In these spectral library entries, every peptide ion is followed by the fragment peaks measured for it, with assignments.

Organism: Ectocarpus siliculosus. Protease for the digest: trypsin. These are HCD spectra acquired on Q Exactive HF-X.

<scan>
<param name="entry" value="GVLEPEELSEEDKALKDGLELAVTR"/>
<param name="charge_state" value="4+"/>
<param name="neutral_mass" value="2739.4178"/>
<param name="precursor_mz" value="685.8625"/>
<mz>199.107 199.180 201.123 202.107 215.139 227.102 243.134 270.181 284.186 356.146 446.272 485.286 559.366 586.302 586.557 615.821 654.319 688.404 703.386 761.380 769.366 781.407 818.417 829.455 858.508 873.427 874.458 907.459 937.498 953.485 973.531 975.520 990.540 994.039 1004.479 1032.536 1058.566 1101.633 1123.093 1171.611</mz>
<intensity>21 16 11 28 31 25 31 33 32 24 13 19 11 16 21 11 13 15 12 18 13 100 19 13 22 14 16 19 39 14 31 11 18 19 16 17 29 12 13 12</intensity>
<ann>"internal EP-28" "" "internal LS" "" "internal LE-28" "internal EP" "internal LE" "b3" "" "internal EPE" "y4" "" "y5" "" "" "" "" "y6" "" "" "" "y21^3+" "" "y15^2+" "y8" "" "" "" "y17^2+" "" "y9" "" "" "y18^2+" "" "" "y19^2+" "y10" "y20^2+" "y21^2+"</ann>
</scan>
ID confidence: 0.99

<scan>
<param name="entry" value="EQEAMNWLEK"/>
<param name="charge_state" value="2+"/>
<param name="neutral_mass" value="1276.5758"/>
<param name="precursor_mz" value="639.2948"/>
<mz>102.055 110.072 120.081 123.117 129.066 129.103 130.087 136.076 147.077 147.113 159.091 175.119 186.124 195.076 201.124 202.108 212.103 223.071 240.098 241.080 258.110 258.146 276.156 285.185 301.129 352.114 369.141 377.146 389.241 423.149 432.169 440.178 575.321 689.361 703.391 820.402 891.437 919.419 1002.474 1020.483</mz>
<intensity>38 9 21 16 58 35 15 24 19 36 8 15 9 12 13 20 25 11 100 19 19 20 25 8 12 23 43 9 24 9 10 22 17 29 8 30 31 13 8 27</intensity>
<ann>"a1" "" "" "" "" "y1-18" "y1-17" "" "" "y1" "imm. W" "" "" "" "" "" "" "" "b2-18" "b2-17" "b2" "y2-18" "y2" "" "internal NW" "" "b3-18" "" "y3" "" "internal MNW" "b4-18" "y4" "y5" "" "y6" "y7" "" "y8-18" "y8"</ann>
</scan>
ID confidence: 0.99

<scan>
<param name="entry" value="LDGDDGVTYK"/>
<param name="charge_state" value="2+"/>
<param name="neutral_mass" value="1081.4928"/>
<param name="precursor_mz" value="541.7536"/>
<mz>84.045 84.081 86.097 101.072 102.056 110.072 120.081 123.117 129.103 130.087 136.076 140.144 147.113 175.119 183.113 187.144 201.124 202.108 215.139 226.119 229.118 284.186 310.177 341.244 400.230 411.225 423.321 511.266 528.289 559.808 567.314 594.318 657.331 675.342 683.356 688.350 697.357 739.900 854.392 969.414</mz>
<intensity>10 11 100 6 10 8 11 13 27 7 10 26 15 14 12 5 20 20 5 7 14 19 6 65 13 12 7 5 11 7 7 8 9 6 14 6 10 6 14 12</intensity>
<ann>"" "imm. K-17" "imm. L/I" "" "" "" "" "" "y1-18" "y1-17" "imm. Y" "" "y1" "" "" "" "a2" "" "" "" "b2" "" "y2" "" "" "y3" "" "" "" "" "y5" "" "" "" "" "" "" "" "y8" "y9"</ann>
</scan>
ID confidence: 0.99

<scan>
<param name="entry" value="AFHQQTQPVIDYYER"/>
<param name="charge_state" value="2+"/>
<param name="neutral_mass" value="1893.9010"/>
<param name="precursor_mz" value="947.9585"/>
<mz>175.119 266.125 338.161 356.172 373.199 394.183 467.225 484.231 501.258 612.289 623.290 630.289 695.327 713.337 745.315 821.388 821.890 823.383 830.395 838.906 841.396 854.325 858.400 930.445 939.449 1017.386 1018.390 1037.512 1054.522 1117.458 1165.558 1182.581 1264.524 1265.607 1283.628 1365.583 1394.666 1411.686 1522.722 1539.747</mz>
<intensity>26 34 29 81 20 8 9 41 10 29 7 54 11 16 23 8 9 13 12 47 29 8 14 7 28 11 13 8 100 8 11 22 8 7 47 10 14 42 15 34</intensity>
<ann>"y1" "internal HQ" "b3-18" "b3" "" "internal HQQ" "y3" "b4" "" "b5" "" "y4" "b6-18" "b6" "y5" "" "" "b7-18" "y13-17^2+" "y13^2+" "b7" "" "y6" "" "prec-17^2+" "" "" "b9" "y8" "" "y9-17" "y9" "" "" "y10" "" "y11-17" "y11" "y12-17" "y12"</ann>
</scan>
ID confidence: 0.99